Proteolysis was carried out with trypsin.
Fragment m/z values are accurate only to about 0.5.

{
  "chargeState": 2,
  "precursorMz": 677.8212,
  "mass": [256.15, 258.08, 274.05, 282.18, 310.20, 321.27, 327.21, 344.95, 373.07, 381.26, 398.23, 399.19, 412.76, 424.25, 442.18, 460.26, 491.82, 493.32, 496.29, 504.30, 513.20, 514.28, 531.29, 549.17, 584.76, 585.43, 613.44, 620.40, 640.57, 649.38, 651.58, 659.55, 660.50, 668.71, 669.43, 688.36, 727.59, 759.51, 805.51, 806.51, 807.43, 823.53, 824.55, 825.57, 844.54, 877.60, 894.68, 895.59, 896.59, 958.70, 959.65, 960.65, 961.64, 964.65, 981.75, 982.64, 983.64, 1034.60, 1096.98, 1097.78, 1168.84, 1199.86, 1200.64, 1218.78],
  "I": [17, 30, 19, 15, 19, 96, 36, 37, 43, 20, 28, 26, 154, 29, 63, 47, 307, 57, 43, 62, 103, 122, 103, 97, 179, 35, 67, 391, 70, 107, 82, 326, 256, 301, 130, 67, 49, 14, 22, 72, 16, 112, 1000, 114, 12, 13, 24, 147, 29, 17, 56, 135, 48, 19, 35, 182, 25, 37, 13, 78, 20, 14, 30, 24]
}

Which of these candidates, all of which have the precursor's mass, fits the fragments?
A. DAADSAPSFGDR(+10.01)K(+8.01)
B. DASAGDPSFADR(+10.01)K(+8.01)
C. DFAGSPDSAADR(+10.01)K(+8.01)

Candidate A, DAADSAPSFGDR(+10.01)K(+8.01). Count the b and y ions that match: 20 for A, 8 for B and 6 for C.

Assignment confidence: 0.99
Matched peaks: 258.08 [b3] | 321.27 [y2] | 412.76 [y7 2+] | 442.18 [b5-H2O] | 460.26 [b5] | 491.82 [y9 2+] | 493.32 [y4] | 513.20 [b6-H2O] | 514.28 [b6-NH3] | 531.29 [b6] | 584.76 [y11 2+] | 620.40 [y12 2+] | 640.57 [y5] | 668.71 [precursor-H2O 2+] | 727.59 [y6] | 806.51 [y7-H2O] | 824.55 [y7] | 825.57 [y7 isotope] | 877.60 [y8-H2O] | 895.59 [y8] | 896.59 [y8 isotope] | 982.64 [y9] | 983.64 [y9 isotope] | 1034.60 [b11] | 1097.78 [y10] | 1200.64 [b12]